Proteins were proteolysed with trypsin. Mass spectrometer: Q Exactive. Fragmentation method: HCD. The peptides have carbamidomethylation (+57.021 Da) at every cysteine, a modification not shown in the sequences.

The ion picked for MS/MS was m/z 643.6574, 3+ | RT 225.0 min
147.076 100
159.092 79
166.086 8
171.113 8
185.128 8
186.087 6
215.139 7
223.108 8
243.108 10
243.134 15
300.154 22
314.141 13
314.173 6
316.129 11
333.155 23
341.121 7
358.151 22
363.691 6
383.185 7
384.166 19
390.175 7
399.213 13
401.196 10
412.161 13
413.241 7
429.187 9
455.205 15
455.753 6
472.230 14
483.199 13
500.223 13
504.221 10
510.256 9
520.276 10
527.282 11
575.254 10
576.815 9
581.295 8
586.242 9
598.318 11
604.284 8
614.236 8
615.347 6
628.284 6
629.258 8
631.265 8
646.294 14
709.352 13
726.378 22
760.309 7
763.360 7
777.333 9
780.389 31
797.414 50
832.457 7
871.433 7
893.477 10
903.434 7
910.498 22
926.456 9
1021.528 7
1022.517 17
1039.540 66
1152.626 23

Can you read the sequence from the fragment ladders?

Precursor (3+) at m/z 643.6574: neutral mass 1927.950 Da.

y-ion series, C-terminus onward, starting at 19.018 (water plus a proton):
y1 147.076: +128.058 = Q
y2 333.155: +186.079 = W
y3 390.175: +57.020 = G
y4 504.221: +114.046 = N
y5 575.254: +71.033 = A
y6 646.294: +71.040 = A
y7 777.333: +131.039 = M
From the final y ion to the full peptide (MH+): 1151.62 = a stretch of undetermined residues

b ions: N-terminus first, starting mass one proton (1.007):
b2 171.113: +170.106 = possibly A + V, or G + L/I
b3 300.154: +129.041 = E
b4 413.241: +113.087 = L/I
b5 527.282: +114.041 = N
b6 598.318: +71.036 = A
b7 726.378: +128.060 = Q
b8 797.414: +71.036 = A
b9 910.498: +113.084 = L/I
b10 1039.540: +129.042 = E
b11 1152.626: +113.086 = L/I

What the steps support is [170.106 Da]ELNAQALELMAANGWQ; they leave the rest open. Any L could be I.

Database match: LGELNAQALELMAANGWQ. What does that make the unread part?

- LG: calculated 170.106, observed 170.106
Whole peptide: calculated 1927.946 Da, measured 1927.950.

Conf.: 0.99
Fragment annotation: 147.076 (y1), 159.092 (W immonium), 1039.540 (b10), 797.414 (b8), 780.389 (b8-NH3), 333.155 (y2), 1152.626 (b11), 726.378 (b7), 910.498 (b9), 358.151 (NGW internal), 300.154 (b3), 1022.517 (b10-NH3), 243.134 (EL internal), 646.294 (y6), 709.352 (b7-NH3), 527.282 (b5), 316.129 (y2-NH3), 598.318 (b6), 504.221 (y4), 575.254 (y5), 893.477 (b9-NH3), 243.108 (ANG internal), 429.187 (ANGW internal), 777.333 (y7), 510.256 (b5-NH3), 185.128 (AL internal), 581.295 (b6-NH3), 171.113 (b2), 390.175 (y3), 1021.528 (b10-H2O), 413.241 (b4), 760.309 (y7-NH3), 215.139 (EL-CO internal), 314.173 (ALE internal), 186.087 (NA internal)